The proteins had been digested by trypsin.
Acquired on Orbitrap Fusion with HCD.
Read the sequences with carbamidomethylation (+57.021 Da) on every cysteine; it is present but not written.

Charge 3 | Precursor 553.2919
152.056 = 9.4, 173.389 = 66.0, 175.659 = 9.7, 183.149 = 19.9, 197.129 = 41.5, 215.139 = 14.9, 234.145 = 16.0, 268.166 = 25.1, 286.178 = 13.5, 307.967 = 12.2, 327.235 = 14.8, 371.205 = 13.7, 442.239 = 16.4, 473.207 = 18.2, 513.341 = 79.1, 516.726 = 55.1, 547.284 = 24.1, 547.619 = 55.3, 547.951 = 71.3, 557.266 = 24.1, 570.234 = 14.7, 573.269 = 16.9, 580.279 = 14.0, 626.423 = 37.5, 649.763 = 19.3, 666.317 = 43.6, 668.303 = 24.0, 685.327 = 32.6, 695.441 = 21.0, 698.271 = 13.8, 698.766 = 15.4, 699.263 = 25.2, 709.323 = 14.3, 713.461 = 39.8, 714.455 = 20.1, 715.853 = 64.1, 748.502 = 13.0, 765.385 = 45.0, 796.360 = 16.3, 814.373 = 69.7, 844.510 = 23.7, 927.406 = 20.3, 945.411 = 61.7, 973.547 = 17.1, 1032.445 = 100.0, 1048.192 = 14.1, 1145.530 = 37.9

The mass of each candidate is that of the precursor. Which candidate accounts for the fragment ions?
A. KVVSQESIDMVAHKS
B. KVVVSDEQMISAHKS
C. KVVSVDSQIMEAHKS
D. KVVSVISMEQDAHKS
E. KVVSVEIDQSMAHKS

Answer: D, KVVSVISMEQDAHKS. b and y ions matched to peaks: 7 for A, 10 for B, 10 for C, 20 for D and 10 for E.

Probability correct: 99%
Peak annotations:
y(9): 1032.445
b(5): 513.341
parent-NH3+++ isotope: 547.951
y(7): 814.373
y(13)++: 715.853
y(8): 945.411
parent-NH3+++: 547.619
y(9)++: 516.726
y(14)++: 765.385
y(12)++: 666.317
b(7): 713.461
y(10): 1145.530
b(6): 626.423
y(6): 685.327
internal-VVS-H2O: 268.166
y(5): 557.266
parent-H2O+++: 547.284
y(6)-NH3: 668.303
b(7)-H2O: 695.441
y(8)-H2O: 927.406
y(8)++: 473.207
b(9): 973.547
y(10)++: 573.269
y(4): 442.239
y(7)-H2O: 796.360
y(2): 234.145
b(3): 327.235
y(3): 371.205
internal-VVS: 286.178